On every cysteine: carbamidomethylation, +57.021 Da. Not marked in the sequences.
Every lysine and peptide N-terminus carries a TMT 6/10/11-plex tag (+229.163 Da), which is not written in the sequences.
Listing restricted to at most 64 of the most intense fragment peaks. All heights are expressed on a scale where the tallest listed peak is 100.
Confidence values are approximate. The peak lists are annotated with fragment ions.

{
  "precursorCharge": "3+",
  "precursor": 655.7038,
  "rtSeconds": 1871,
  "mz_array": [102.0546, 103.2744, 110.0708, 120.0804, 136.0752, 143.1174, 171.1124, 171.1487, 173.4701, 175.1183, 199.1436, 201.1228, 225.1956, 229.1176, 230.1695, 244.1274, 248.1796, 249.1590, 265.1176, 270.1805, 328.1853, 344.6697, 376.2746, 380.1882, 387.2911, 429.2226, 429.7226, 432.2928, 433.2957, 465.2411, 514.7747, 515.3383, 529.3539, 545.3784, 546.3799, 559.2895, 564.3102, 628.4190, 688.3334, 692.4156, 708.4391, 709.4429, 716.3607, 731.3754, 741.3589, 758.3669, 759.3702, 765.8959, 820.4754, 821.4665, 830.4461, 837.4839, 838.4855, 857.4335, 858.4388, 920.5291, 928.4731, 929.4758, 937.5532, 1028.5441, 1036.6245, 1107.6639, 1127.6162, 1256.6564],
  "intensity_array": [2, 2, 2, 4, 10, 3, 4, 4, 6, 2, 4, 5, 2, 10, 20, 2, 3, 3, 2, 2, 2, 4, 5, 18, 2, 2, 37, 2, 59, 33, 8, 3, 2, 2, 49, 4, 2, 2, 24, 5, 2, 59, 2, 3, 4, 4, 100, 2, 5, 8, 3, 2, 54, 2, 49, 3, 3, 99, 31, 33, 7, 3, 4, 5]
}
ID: unidentified

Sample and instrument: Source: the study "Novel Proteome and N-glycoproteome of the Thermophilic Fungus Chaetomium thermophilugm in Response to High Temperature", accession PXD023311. Sample: Thermochaetoides thermophila. Conditions of this sample: strain: CGMCC 3.17990; material: mycelium; medium: CCM medium; time: 3 days growth; temperature: 30, 50 and 55 °C mixed in one TMT set; fraction: 5. Cleavage enzyme: trypsin. Run on Q Exactive Plus, fragmented with HCD.